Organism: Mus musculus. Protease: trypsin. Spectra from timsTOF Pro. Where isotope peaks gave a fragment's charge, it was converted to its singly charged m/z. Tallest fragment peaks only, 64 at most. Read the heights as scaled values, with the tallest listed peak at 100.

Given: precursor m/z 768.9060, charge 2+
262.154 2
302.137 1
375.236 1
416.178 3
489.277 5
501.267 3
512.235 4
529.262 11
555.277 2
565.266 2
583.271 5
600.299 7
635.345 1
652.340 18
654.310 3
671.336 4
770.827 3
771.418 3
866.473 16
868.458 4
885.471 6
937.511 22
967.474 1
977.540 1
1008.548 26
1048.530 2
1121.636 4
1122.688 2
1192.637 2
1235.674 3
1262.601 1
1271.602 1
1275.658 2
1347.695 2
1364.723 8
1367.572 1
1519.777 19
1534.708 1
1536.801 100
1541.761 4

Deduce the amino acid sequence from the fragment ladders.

For precursor m/z 768.9060 and charge 2+: neutral mass 1535.797 Da.

Reading from the C-terminal end, the y series starts at water plus a proton (19.018):
y2 262.154: +243.136 = a mass that would fit D + K, or R + S
y3 375.236: +113.082 = L/I
y4 489.277: +114.041 = N
y5 652.340: +163.063 = Y
y ion 866.473: +214.133 = a mass that would fit L/I + T
y ion 937.511: +71.038 = A
y ion 1008.548: +71.037 = A
y ion 1121.636: +113.088 = L/I
y ion 1235.674: +114.038 = N
y ion 1364.723: +129.049 = E
The whole peptide (MH+) lies 172.08 above the last y ion, matching a mass that would fit A + T

Start at 1.007 (a proton) and follow the b series from the N-terminus:
b ion 302.137: +301.130 = a gap of unknown composition
b ion 416.178: +114.041 = N
b ion 529.262: +113.084 = L/I
b ion 600.299: +71.037 = A
b ion 671.336: +71.037 = A
b ion 885.471: +214.135 = a mass that would fit L/I + T
b ion 1048.530: +163.059 = Y
b ion 1275.658: +227.128 = a mass that would fit A + R, or L/I + N, or Q + V
Between the last b ion and the whole peptide (MH+ - H2O): 243.14 = a mass that would fit D + K, or R + S

Combined: <172.08>ENLAA<214.135>YNL<243.136>. These steps give only the mass of each gap. Read L as L or I.

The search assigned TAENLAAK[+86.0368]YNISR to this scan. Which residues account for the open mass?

172.08 = TA (calculated 172.085)
214.135 = K[+86.0368] (calculated 214.132)
243.136 = SR (calculated 243.133)
Total: 1535.794 Da calculated, 1535.797 Da from the precursor.

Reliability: probable
Peak annotations: 262.154: y2 +SR, 375.236: y3 +I, 489.277: y4 +N, 652.340: y5 +Y, 866.473: y6 +K[+86.0368], 937.511: y7 +A, 1008.548: y8 +A, 1121.636: y9 +L, 1235.674: y10 +N, 1364.723: y11 +E, 302.137: b3 +TAE, 416.178: b4 +N, 529.262: b5 +L, 600.299: b6 +A, 671.336: b7 +A, 885.471: b8 +K[+86.0368], 1048.530: b9 +Y, 1275.658: b11 +NI, 1347.695: y11-17, 512.235: b5-17, 583.271: b6-17, 654.310: b7-17, 501.267: a5, 1536.801: precursor